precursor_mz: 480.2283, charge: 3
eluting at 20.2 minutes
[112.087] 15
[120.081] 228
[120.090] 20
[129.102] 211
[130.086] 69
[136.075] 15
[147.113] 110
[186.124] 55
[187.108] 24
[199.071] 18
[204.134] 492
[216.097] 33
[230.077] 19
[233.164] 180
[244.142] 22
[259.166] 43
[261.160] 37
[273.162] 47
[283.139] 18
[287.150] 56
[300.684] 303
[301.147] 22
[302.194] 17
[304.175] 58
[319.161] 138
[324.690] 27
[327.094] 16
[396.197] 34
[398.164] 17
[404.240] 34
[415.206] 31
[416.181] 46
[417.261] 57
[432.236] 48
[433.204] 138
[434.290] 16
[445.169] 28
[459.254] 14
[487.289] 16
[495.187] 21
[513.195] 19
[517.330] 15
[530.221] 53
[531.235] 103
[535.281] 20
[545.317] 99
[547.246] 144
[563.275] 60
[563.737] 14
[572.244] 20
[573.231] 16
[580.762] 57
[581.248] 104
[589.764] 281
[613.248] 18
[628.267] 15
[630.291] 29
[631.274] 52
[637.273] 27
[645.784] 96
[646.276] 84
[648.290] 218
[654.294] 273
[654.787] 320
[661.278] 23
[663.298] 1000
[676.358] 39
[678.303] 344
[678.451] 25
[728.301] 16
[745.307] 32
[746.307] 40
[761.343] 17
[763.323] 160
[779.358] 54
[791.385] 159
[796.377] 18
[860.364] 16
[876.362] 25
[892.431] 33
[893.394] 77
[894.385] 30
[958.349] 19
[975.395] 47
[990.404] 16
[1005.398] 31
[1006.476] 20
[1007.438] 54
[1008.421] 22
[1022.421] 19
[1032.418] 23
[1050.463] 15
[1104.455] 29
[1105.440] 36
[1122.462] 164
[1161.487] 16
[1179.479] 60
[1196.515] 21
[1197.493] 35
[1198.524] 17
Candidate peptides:
1) IFRQMDTNNDGK	99%
Modified residues: none; Calculated mass: 1437.6671 Da; Precursor mass error: -2.8 ppm; Intensity explained: 70%; Bonds covered: 11 of 11; Observed mass: 1437.663 Da; Stretches of unproven order: none
Ion assignments:
147.113 y1
204.134 y2
319.161 y3
433.204 y4
547.246 y5
648.290 y6
763.323 y7
1022.421 y9
589.764 y10^2+
663.298 y11^2+
261.160 b2
417.261 b3
545.317 b4
273.162 b4^2+
676.358 b5
791.385 b6
396.197 b6^2+
892.431 b7
1006.476 b8
129.102 y1-H2O
130.086 y1-NH3
186.124 y2-H2O
187.108 y2-NH3
301.147 y3-H2O
416.181 y4-NH3
530.221 y5-NH3
631.274 y6-NH3
745.307 y7-H2O
1005.398 y9-NH3
1161.487 y10-NH3
580.762 y10-H2O^2+
581.248 y10-NH3^2+
654.294 y11-H2O^2+
654.787 y11-NH3^2+
233.164 a2
216.097 TN internal
230.077 ND internal
304.175 FR internal
432.236 FRQ internal
445.169 DTNN internal
531.235 RQMD internal
563.275 FRQM internal
112.087 imm R-NH3
120.081 imm F

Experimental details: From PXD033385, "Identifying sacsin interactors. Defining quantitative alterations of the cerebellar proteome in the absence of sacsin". Species listed for the study: Homo sapiens and Mus musculus. Conditions of this sample: strain: C57BL/6; material: cerebellum; genotype: wild type; extract: whole tissue lysate (8 M urea); method: Orbitrap Exploris 480. For digestion, trypsin was used. The fragmentation method was HCD.